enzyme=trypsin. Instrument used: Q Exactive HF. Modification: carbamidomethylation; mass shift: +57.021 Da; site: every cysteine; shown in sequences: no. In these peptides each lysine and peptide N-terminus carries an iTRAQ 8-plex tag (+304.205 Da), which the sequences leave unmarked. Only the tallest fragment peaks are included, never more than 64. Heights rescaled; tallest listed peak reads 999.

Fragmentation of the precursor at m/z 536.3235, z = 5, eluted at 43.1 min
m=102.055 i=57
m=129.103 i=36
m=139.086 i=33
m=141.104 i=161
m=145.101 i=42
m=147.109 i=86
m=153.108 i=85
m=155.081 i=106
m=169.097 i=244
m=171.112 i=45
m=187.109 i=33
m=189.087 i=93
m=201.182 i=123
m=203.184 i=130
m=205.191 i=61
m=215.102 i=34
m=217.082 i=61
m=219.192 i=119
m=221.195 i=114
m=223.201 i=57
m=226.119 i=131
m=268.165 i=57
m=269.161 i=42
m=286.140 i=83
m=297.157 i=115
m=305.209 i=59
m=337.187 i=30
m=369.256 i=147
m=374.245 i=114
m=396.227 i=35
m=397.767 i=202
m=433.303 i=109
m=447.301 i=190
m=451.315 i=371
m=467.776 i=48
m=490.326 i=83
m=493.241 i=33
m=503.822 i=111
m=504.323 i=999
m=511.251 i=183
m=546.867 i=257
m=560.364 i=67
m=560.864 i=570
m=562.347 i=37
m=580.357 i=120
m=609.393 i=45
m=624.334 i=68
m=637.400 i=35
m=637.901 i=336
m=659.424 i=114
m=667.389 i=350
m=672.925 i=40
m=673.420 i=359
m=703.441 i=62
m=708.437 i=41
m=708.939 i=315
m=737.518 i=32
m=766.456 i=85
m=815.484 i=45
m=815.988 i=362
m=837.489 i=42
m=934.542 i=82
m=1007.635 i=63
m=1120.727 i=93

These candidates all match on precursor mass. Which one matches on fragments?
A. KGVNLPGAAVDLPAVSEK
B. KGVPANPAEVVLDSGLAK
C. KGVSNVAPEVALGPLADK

A
b and y ions matched in the spectrum: 19 for A, 5 for B and 5 for C.

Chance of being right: 99%
Marked peaks:
- 451.315: y1
- 580.357: y2
- 667.389: y3
- 766.456: y4
- 837.489: y5
- 934.542: y6
- 467.776: y6 2+
- 369.256: b1 2+
- 397.767: b2 2+
- 447.301: b3 2+
- 1007.635: b4
- 504.323: b4 2+
- 1120.727: b5
- 560.864: b5 2+
- 609.393: b6 2+
- 637.901: b7 2+
- 673.420: b8 2+
- 708.939: b9 2+
- 815.988: b11 2+
- 433.303: y1-H2O
- 562.347: y2-H2O
- 155.081: internal PG
- 169.097: internal PA
- 171.112: internal AV
- 187.109: internal VS
- 189.087: internal SE-CO
- 215.102: internal VD
- 217.082: internal SE
- 226.119: internal PGA
- 268.165: internal LPG
- 286.140: internal AVD
- 511.251: internal PGAAVD
- 102.055: imm(E)
- 305.209: intact tag